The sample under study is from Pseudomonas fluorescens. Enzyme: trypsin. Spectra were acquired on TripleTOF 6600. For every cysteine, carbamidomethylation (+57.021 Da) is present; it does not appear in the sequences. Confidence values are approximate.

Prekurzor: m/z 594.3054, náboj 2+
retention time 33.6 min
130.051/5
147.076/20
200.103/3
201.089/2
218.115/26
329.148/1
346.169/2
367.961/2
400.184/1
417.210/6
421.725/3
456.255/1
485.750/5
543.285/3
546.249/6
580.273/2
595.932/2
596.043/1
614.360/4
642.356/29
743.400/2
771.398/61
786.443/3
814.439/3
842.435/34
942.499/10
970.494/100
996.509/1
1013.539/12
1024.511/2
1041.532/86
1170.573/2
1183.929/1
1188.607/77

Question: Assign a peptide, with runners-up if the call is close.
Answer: RVEASVEAQAQ, 0.99

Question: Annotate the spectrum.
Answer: y(1) = 147.08, y(2) = 218.12, y(3) = 346.17, y(4) = 417.21, y(5) = 546.25, b(4) = 456.26, b(5) = 543.29, b(6) = 642.36, b(7) = 771.40, b(8) = 842.44, b(8)^2 = 421.73, b(9) = 970.49, b(9)^2 = 485.75, b(10) = 1041.53, y(1)-NH3 = 130.05, y(2)-H2O = 200.10, y(2)-NH3 = 201.09, y(3)-NH3 = 329.15, y(4)-NH3 = 400.18, b(10)-NH3 = 1024.51, a(6) = 614.36, a(7) = 743.40, a(8) = 814.44, a(9) = 942.50, a(10) = 1013.54

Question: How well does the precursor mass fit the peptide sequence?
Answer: theoretical_mz=594.3044; error=+1.7 ppm.